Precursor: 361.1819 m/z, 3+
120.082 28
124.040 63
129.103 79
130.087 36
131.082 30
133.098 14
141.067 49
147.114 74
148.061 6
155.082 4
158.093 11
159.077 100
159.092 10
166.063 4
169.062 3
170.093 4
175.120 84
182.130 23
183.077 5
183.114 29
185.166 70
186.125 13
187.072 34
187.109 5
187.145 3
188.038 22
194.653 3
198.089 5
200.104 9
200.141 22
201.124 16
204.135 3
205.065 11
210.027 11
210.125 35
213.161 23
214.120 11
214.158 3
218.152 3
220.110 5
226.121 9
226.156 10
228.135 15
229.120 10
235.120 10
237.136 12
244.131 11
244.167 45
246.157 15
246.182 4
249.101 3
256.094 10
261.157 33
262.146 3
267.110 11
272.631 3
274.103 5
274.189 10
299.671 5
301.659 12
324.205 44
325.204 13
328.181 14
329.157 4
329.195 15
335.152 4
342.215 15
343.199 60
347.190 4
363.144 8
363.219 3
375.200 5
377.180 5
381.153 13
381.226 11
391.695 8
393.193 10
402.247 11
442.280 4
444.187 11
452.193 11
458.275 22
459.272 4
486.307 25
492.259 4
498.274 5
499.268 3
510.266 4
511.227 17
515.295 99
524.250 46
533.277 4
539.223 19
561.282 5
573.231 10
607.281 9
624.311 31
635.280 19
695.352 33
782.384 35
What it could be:
1. IDASANEHPK (firm, 99%)
Mods: none
Intensity explained: 22%
Measured neutral mass: 1080.524 Da
Residues the ladder does not order: I1-D2
Identified fragments: y(1)-18 at 129.103 | y(1)-17 at 130.087 | y(1) at 147.114 | a(2) at 201.124 | y(2)-18 at 226.156 | b(2) at 229.120 | y(2) at 244.167 | y(3)-18 at 363.219 | y(3) at 381.226 | y(7)^2 at 391.695 | y(4)-18 at 492.259 | y(4) at 510.266 | y(5)-17 at 607.281 | y(5) at 624.311 | y(6) at 695.352 | y(7) at 782.384

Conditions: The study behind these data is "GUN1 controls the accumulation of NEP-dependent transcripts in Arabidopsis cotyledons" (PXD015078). The sample was obtained from Arabidopsis thaliana. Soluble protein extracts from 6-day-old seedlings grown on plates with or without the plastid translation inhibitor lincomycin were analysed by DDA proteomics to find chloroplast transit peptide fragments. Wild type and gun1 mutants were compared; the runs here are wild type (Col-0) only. Sample conditions: strain: Col-0; genotype: wild type; material: seedlings (cotyledons); treatment: lincomycin; time: 6 days after sowing; extract: soluble protein fraction. Digestion enzyme: trypsin. Acquisition instrument: Q Exactive.